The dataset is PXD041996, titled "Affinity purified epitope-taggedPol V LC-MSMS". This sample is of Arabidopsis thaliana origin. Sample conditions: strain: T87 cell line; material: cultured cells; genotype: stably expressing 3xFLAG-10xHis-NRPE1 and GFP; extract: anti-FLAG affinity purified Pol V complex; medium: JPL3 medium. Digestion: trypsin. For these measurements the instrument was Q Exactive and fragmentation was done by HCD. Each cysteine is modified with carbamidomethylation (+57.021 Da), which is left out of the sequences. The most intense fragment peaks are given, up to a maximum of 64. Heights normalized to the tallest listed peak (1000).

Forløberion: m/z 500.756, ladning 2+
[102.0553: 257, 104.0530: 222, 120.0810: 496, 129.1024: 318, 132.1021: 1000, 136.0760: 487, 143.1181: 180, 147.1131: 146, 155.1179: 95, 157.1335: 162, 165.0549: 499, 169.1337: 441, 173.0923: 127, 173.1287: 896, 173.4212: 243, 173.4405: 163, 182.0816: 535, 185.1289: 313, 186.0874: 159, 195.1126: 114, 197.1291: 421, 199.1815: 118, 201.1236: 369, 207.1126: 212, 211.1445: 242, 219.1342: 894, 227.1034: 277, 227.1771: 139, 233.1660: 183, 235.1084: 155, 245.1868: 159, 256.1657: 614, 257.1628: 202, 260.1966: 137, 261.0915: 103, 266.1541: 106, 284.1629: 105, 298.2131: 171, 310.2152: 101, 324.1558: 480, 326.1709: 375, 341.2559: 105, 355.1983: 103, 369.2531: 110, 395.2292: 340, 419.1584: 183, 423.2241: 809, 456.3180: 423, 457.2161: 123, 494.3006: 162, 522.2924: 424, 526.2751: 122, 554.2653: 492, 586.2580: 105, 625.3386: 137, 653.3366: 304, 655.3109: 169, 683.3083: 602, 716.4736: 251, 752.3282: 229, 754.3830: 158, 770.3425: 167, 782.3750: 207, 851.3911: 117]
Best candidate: VPPEVMESI (firm)
Mods: none
Theoretical neutral mass: 999.4947 Da
Matched intensity: 46%
Cleavages seen: 6 of 8
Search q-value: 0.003
Peaks accounted for: {"132.10": "y1", "219.13": "y2", "423.22": "b4", "683.31": "int. PPEVME", "554.27": "int. PPEVM", "324.16": "int. PPE", "169.13": "a2", "522.29": "b5", "197.13": "b2", "326.17": "int. PEV", "201.12": "y2-18", "395.23": "a4", "653.34": "b6", "102.06": "immonium E", "104.05": "immonium M", "782.38": "b7", "494.30": "a5", "754.38": "a7", "625.34": "a6", "851.39": "b8-18", "586.26": "int. PEVME"}